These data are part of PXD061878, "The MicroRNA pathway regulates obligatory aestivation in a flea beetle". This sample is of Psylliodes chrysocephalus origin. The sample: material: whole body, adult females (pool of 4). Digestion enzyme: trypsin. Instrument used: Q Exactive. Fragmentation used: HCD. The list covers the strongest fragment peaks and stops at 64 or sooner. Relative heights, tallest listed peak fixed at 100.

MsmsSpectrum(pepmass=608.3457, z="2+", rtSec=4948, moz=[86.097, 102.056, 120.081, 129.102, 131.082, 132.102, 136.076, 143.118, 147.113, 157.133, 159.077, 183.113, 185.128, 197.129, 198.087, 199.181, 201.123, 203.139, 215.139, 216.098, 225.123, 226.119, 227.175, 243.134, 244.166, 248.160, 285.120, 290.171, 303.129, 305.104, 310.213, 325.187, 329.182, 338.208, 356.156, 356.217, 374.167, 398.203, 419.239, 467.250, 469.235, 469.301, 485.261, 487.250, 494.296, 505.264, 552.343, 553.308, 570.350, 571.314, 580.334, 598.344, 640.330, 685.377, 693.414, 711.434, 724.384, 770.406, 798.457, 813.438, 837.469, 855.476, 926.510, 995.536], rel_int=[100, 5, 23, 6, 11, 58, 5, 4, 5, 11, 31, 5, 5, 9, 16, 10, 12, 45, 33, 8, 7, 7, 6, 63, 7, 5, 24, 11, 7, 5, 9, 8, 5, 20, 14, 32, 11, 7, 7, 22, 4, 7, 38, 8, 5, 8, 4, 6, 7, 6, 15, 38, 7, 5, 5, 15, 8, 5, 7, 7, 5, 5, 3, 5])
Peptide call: ELIEIISGASAL
Est. probability: 99%
Next best: none close
Chemical formula: C54H94N12O19
Calculated mass: 1214.6758 Da
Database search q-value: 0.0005
Protein: ATP synthase subunit gamma (PSYICH_LOCUS10822, A0A9P0D5V1)
Position in protein: 285-296
Annotated peaks: {"86.097": "immonium L/I", "243.134": "b2", "132.102": "y1", "203.139": "y2", "598.344": "b5", "485.261": "b4", "215.139": "a2", "356.217": "b3", "159.077": "int(AS)", "467.250": "b4-H2O", "338.208": "b3-H2O", "198.087": "int(SGA-H2O)", "580.334": "b5-H2O", "711.434": "b6", "201.123": "int(IS)", "131.082": "int(AS-CO)", "290.171": "y3", "199.181": "int(LI-CO)", "505.264": "y6", "216.098": "int(SGA)", "487.250": "y6-H2O", "469.301": "int(LIEI)", "225.123": "b2-H2O", "570.350": "a5", "303.129": "int(SGAS)", "798.457": "b7", "227.175": "int(LI)", "837.469": "b8-H2O", "693.414": "b6-H2O", "855.476": "b8", "995.536": "b10-H2O", "183.113": "int(IS-H2O)", "185.128": "y2-H2O", "102.056": "a1", "329.182": "int(ISGA)"}